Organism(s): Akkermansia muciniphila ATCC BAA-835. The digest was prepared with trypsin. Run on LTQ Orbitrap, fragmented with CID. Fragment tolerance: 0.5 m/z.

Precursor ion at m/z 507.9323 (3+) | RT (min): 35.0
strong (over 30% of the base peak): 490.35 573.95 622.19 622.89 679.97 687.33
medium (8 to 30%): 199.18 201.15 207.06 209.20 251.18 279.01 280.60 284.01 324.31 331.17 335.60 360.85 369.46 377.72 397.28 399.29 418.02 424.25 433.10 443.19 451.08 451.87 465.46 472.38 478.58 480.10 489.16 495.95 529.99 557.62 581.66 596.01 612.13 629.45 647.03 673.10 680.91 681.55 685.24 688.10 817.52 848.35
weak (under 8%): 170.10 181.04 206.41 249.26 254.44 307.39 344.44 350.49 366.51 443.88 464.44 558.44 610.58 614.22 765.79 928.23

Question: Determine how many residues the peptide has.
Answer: 13 amino acid residues.

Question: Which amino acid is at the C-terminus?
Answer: Lysine (K)

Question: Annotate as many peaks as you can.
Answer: 279.01 b(2)+ | 331.17 y(3)+ | 344.44 y(6)++ | 418.02 b(7)++ | 557.62 y(10)++ | 573.95 y(5)+ | 622.19 y(11)++ | 679.97 y(12)++ | 687.33 y(6)+

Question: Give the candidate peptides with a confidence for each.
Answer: YDEADKLLQDAIK
Assignment confidence: high

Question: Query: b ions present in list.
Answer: b2 and b7.

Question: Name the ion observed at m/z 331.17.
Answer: The signal at m/z 331.17 corresponds to y(3)+, namely the last 3 residues (AIK), charge 1+.

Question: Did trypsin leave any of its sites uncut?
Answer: The peptide has 1, after K6.

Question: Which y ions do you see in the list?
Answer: y3, y5, y6, y10, y11 and y12.